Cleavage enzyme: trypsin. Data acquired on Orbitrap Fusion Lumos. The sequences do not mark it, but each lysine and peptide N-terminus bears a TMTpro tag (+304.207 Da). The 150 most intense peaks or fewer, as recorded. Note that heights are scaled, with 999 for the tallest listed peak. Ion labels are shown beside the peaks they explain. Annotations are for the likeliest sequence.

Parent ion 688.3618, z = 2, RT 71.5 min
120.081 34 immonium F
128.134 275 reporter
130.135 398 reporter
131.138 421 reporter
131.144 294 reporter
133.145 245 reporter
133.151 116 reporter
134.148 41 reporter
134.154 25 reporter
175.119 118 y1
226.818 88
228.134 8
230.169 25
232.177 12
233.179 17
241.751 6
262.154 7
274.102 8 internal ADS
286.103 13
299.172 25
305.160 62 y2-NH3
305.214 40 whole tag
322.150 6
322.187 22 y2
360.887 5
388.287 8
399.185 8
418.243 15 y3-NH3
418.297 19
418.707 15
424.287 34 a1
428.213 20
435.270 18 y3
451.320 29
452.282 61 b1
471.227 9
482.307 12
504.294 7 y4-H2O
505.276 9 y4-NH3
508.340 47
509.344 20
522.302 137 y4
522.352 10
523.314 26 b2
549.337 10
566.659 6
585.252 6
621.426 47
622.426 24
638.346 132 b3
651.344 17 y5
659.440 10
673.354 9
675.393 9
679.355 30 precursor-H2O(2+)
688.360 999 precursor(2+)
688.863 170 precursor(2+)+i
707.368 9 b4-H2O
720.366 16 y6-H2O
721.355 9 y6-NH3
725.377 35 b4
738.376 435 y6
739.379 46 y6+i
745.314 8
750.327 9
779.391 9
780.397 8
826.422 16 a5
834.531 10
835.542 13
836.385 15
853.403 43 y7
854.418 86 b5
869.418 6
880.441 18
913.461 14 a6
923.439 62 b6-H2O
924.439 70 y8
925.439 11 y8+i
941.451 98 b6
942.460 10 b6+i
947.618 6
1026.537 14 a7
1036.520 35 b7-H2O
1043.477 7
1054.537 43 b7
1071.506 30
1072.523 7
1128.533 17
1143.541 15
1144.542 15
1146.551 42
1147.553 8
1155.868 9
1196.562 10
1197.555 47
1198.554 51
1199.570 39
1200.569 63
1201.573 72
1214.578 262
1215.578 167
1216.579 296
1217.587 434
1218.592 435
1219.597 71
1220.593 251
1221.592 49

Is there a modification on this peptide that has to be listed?
None to report.

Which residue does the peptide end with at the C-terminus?
The residue is arginine (R).

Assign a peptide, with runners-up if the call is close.
#1 FADSESLFR | 99%

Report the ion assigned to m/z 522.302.
The peak at m/z 522.302 is y4: the last 4 residues (SLFR), charge 1+.

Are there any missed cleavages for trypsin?
Zero.

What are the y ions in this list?
y1, y2, y3, y4, y5, y6, y7 and y8.

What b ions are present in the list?
b1, b2, b3, b4, b5, b6 and b7.